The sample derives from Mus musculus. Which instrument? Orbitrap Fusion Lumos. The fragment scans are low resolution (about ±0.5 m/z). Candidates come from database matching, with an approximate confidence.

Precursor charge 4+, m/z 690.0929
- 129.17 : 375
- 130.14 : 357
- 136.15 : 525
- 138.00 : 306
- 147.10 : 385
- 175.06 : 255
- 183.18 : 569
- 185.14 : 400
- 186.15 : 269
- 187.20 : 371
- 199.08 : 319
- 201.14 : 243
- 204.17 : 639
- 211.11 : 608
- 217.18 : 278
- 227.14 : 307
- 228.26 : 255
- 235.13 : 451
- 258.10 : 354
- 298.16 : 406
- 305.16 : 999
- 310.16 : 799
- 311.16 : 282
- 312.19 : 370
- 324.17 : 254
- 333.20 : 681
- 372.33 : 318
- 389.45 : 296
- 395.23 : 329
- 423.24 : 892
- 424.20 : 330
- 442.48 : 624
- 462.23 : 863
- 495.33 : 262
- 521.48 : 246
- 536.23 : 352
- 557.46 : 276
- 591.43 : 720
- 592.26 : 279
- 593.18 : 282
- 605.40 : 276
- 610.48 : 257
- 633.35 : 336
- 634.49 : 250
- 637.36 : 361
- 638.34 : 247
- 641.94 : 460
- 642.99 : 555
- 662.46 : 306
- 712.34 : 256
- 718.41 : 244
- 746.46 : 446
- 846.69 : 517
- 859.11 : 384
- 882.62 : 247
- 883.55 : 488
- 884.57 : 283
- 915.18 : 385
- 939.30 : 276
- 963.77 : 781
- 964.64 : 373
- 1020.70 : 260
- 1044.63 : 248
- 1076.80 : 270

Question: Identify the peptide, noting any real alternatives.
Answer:
- LS[+79.9663]DPLLLPHHDETGGLVHLEDLEK, probable, 90%
- LSDPLLLPHHDET[+79.9663]GGLVHLEDLEK, outside chance, 10%

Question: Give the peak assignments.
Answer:
- 147.10: y1
- 389.45: y3
- 633.35: y5
- 746.46: y6
- 883.55: y7
- 442.48: y7 2+
- 605.40: y11 2+
- 846.69: y15 2+
- 915.18: y16 2+
- 610.48: y16 3+
- 963.77: y17 2+
- 642.99: y17 3+
- 1076.80: y19 2+
- 718.41: y19 3+
- 536.23: b14 3+
- 129.17: y1-H2O
- 183.18: b2-H3PO4
- 298.16: b3-H3PO4
- 395.23: b4-H3PO4
- 884.57: y7 isotope

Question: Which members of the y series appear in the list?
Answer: y1, y3, y5, y6, y7, y11, y15, y16, y17 and y19.